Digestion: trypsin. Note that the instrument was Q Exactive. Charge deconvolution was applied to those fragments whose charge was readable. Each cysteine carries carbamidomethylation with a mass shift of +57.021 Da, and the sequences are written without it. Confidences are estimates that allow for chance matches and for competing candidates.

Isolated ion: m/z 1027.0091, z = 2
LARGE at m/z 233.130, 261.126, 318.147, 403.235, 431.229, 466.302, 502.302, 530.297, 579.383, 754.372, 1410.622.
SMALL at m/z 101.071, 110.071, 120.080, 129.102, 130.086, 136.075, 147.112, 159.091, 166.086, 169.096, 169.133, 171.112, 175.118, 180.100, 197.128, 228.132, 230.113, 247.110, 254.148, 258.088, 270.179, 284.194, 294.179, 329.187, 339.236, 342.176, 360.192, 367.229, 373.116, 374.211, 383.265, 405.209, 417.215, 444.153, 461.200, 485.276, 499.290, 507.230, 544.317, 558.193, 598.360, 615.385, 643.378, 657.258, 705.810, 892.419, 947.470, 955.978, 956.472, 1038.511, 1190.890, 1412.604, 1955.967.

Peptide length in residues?
18 amino acid residues.

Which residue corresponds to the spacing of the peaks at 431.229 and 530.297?
The two peaks differ by 99.068; this matches valine (V), residue mass 99.068.

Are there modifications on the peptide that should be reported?
Yes, report oxidation on M1.

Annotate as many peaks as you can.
{"y1": 147.112, "y2": 294.179, "y6": 754.372, "y9": 1038.511, "y12": 1410.622, "y12^2": 705.810, "b2": 261.126, "b3": 318.147, "b4": 431.229, "b5": 530.297, "b6": 643.378, "y1-18": 129.102, "y1-17": 130.086, "y3-18": 405.209, "b2-64": 197.128, "b3-64": 254.148, "b4-64": 367.229, "b5-64": 466.302, "b6-64": 579.383, "a2": 233.130, "a4": 403.235, "a5": 502.302, "a6": 615.385, "int(PA)": 169.096, "int(LG)": 171.112, "int(PC)": 258.088, "int(GIV)": 270.179, "int(LGI)": 284.194, "int(PCD)": 373.116, "int(LGIV)": 383.265, "int(PCDA)": 444.153, "int(PAYE)": 461.200, "int(PCDAN)": 558.193, "int(PCDANV)": 657.258, "imm(F)": 120.080, "imm(Y)": 136.075}

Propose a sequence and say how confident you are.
{"M(+15.99)LGIVLPCDANVPAYEFK": "99%"}

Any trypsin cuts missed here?
No missed sites.